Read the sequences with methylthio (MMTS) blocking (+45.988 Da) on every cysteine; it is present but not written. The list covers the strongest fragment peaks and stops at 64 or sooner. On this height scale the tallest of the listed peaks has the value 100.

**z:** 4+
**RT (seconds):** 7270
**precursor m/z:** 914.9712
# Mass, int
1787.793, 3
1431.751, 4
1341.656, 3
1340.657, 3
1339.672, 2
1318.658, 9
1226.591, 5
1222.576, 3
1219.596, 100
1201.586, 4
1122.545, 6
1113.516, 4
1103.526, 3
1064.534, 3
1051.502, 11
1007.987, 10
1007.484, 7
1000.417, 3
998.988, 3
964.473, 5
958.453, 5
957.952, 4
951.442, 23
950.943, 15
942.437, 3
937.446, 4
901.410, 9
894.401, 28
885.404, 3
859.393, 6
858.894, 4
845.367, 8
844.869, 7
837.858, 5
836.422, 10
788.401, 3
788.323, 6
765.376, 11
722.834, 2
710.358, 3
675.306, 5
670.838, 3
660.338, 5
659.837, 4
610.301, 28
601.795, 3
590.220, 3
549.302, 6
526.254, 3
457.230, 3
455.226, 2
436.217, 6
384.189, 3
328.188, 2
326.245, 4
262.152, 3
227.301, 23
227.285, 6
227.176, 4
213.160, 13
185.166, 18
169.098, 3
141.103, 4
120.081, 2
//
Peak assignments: 262.152 is y2 +SR; 436.217 is y4 +SS; 549.302 is y5 +I; 765.376 is y7 +SE; 836.422 is y8 +A; 964.473 is y9 +Q; 1051.502 is y10 +S; 526.254 is y10++; 1122.545 is y11 +A; 1219.596 is y12 +P; 610.301 is y12++; 1318.658 is y13 +V; 659.837 is y13++; 1431.751 is y14 +I; 213.160 is b2 +IV; 328.188 is b3 +D; 457.230 is b4 +E; 675.306 is b6 +SM; 1222.576 is b11; 1787.793 is b16; 894.401 is b16++; 950.943 is b17++ +I; 1007.484 is b18++ +L; 660.338 is y6-H2O; 1201.586 is y12-H2O; 601.795 is y12-NH3++; 885.404 is b16-H2O++; 942.437 is b17-NH3++; 185.166 is a2; 141.103 is internal-PA-CO; 169.098 is internal-PA; 227.176 is internal-IL; 326.245 is internal-LLV; 384.189 is internal-PASQ; 455.226 is internal-PASQA; 951.442 is b17++ isotope; 1007.987 is b18++ isotope
Top hit: IVDESMIAEYAQHNDAILLVIVPASQASEISSSR, very strong, 99%
Modifications: none; Formula: C158H258N42O55S; Monoisotopic mass: 3655.8403 Da; Mass error: +4.2 ppm; Cleavages seen: 19 of 33; Precursor neutral mass: 3655.856 Da; Residues whose order the peaks leave open: I1-V2, S5-M6, I7-A11, Q12-A16, L19-V20, S28-E29, S33-R34

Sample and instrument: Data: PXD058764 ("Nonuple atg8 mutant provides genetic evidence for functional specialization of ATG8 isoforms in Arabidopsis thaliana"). The sample was obtained from Arabidopsis thaliana. Proteins were proteolysed with trypsin. Peptides were fragmented with HCD and the spectra were recorded on Orbitrap Exploris 480.